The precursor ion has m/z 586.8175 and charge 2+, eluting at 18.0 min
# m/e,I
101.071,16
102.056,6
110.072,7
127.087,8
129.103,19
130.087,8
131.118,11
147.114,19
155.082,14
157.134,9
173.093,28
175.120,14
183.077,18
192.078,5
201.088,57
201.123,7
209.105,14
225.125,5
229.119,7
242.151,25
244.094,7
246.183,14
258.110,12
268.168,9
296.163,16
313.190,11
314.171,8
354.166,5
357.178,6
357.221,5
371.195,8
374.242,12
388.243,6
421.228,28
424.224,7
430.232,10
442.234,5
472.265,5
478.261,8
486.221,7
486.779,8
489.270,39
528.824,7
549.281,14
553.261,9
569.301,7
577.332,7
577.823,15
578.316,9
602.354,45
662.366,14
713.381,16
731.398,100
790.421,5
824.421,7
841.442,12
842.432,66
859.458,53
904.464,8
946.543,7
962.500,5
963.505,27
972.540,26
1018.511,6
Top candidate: EALQEIDQVK (confident, 99%)
Molecular formula: C50H85N13O19
Calculated mass: 1171.6085 Da
Precursor error: +10.2 ppm
Explained intensity: 74%
Protein match: Isoleucine--tRNA ligase (ileS, A0A8S0W560)
Position in protein: 421-430
Species: Acididesulfobacillus acetoxydans
Observed mass: 1171.620 Da
Labelled peaks: 101.071 [imm(Q)], 102.056 [a1], 129.103 [y1-H2O], 130.087 [y1-NH3], 147.114 [y1], 173.093 [a2], 183.077 [b2-H2O], 201.088 [b2], 201.123 [int. ID-CO], 229.119 [int. ID], 242.151 [int. LQ], 244.094 [int. DQ], 246.183 [y2], 258.110 [int. QE], 296.163 [b3-H2O], 313.190 [int. ALQ], 314.171 [b3], 357.178 [int. IDQ], 371.195 [int. LQE], 374.242 [y3], 421.228 [y7-H2O^2], 424.224 [b4-H2O], 430.232 [y7^2], 442.234 [b4], 478.261 [y8-NH3^2], 486.221 [int. QEID], 486.779 [y8^2], 489.270 [y4], 553.261 [b5-H2O], 602.354 [y5], 713.381 [y6-H2O], 731.398 [y6], 841.442 [y7-H2O], 842.432 [y7-NH3], 859.458 [y7], 972.540 [y8]

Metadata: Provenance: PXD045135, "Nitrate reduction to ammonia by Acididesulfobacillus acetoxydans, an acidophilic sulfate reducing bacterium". Source species: Acididesulfobacillus acetoxydans. Recorded for this sample: strain: DSM 29876; material: cells; medium: anoxic basal medium with glycerol and yeast extract; time: mid-exponential phase; treatment: sulfate as electron acceptor (20 mM sulfate). Enzyme used for proteolysis: trypsin. The spectra come from Orbitrap Exploris 480, and fragmentation was by HCD.